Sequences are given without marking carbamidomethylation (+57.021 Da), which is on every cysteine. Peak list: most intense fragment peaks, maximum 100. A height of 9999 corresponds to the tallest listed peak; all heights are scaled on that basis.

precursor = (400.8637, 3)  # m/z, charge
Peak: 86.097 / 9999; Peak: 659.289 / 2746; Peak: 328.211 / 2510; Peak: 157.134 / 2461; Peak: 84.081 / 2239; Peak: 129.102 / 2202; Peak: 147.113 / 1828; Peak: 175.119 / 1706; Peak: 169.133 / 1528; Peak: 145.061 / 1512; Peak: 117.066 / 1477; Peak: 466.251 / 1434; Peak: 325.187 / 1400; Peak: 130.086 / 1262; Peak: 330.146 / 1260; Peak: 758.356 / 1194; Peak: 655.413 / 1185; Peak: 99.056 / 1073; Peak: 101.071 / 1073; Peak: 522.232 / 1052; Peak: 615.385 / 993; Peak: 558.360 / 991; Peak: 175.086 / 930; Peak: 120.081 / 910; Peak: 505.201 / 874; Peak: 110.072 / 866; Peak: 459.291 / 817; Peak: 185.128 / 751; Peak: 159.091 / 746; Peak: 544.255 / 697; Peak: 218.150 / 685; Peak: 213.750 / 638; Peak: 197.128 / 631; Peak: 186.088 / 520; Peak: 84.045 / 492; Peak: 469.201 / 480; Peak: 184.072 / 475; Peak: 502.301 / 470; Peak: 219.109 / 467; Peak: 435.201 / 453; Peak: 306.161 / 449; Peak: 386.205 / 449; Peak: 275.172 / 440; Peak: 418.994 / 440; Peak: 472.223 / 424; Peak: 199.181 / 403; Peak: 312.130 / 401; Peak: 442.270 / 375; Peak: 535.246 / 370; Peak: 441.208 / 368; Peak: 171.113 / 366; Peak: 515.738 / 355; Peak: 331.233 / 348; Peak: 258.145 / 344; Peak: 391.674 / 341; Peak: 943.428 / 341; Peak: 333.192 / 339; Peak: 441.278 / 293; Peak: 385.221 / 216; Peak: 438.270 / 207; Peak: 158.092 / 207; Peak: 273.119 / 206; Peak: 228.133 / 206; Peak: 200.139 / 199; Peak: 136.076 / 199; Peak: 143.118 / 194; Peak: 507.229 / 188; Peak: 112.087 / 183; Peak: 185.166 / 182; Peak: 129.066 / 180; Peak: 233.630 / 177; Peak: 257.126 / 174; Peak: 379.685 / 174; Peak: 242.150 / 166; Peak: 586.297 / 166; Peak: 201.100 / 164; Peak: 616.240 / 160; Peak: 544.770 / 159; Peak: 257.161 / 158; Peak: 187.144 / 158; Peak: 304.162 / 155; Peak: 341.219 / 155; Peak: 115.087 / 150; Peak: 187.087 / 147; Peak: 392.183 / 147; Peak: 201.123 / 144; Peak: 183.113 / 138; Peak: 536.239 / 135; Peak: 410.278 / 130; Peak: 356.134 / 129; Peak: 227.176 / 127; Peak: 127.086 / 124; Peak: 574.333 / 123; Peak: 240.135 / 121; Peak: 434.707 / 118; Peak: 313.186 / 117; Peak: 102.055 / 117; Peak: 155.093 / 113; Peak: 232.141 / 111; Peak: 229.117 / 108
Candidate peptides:
1. IGSGQVHW(diox)ER, probability 90%
Modifications: dioxidation on W8; Monoisotopic mass: 1199.5683 Da; Mass error: +0.8 ppm; Explained intensity: 39%; Cleavages seen: 8 of 9; Residues the ladder does not order: G4-Q5
Marked peaks: 84.045 imm(E-H2O) | 86.097 imm(L/I) | 101.071 imm(Q) | 102.055 imm(E) | 110.072 imm(H) | 112.087 imm(R-NH3) | 143.118 a2 | 158.092 y1-NH3 | 159.091 imm(W) | 171.113 b2 | 175.119 y1 | 240.135 b3-H2O | 258.145 b3 | 273.119 SGQ internal | 304.162 y2 | 330.146 y4 2+ | 379.685 y5 2+ | 434.707 y6-H2O 2+ | 435.201 y6-NH3 2+ | 472.223 y7 2+ | 505.201 y3-NH3 | 507.229 y8-NH3 2+ | 515.738 y8 2+ | 522.232 y3 | 535.246 y9-H2O 2+ | 544.255 y9 2+ | 659.289 y4 | 758.356 y5 | 943.428 y7

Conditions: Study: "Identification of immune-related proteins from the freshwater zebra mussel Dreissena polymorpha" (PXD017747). Taxon: Dreissena polymorpha. Digestion of the proteins employed trypsin. MS/MS acquired on Q Exactive HF.